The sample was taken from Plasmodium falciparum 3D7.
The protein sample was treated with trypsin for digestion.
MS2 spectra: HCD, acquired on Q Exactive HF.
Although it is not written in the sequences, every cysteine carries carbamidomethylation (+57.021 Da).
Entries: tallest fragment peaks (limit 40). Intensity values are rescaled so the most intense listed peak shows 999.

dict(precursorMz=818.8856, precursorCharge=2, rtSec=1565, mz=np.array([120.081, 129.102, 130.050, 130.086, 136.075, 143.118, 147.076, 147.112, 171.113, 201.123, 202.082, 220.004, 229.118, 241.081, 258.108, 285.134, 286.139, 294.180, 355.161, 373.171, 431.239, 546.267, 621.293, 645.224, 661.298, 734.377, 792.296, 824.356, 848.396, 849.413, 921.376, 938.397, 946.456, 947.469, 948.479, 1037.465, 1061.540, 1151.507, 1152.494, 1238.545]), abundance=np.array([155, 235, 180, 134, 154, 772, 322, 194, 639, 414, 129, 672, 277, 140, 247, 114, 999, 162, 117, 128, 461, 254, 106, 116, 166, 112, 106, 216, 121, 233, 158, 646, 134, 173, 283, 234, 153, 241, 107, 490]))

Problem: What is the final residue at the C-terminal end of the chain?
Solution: The residue is lysine (K).

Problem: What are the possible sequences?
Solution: GIDLSNVNYDDHFK
Assignment confidence: almost certain
Other possibilities: none

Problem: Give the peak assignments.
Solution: 147.112 -> y1 +K | 294.180 -> y2 +F | 431.239 -> y3 +H | 546.267 -> y4 +D | 661.298 -> y5 +D | 824.356 -> y6 +Y | 938.397 -> y7 +N | 1037.465 -> y8 +V | 1151.507 -> y9 +N | 1238.545 -> y10 +S | 171.113 -> b2 +GI | 286.139 -> b3 +D | 129.102 -> y1-H2O | 130.086 -> y1-NH3 | 921.376 -> y7-NH3 | 143.118 -> a2 | 201.123 -> int LS | 202.082 -> int SN | 229.118 -> int ID | 285.134 -> int HF | 120.081 -> Imm-F | 136.075 -> Imm-Y

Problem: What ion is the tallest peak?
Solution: Ion b3 is the peak at m/z 286.139: the first 3 residues (GID), charge 1+.

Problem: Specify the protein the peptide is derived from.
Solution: Plasmodium RESA N-terminal domain-containing protein (PF3D7_0532300, Q8I3F1), residues 319 to 332.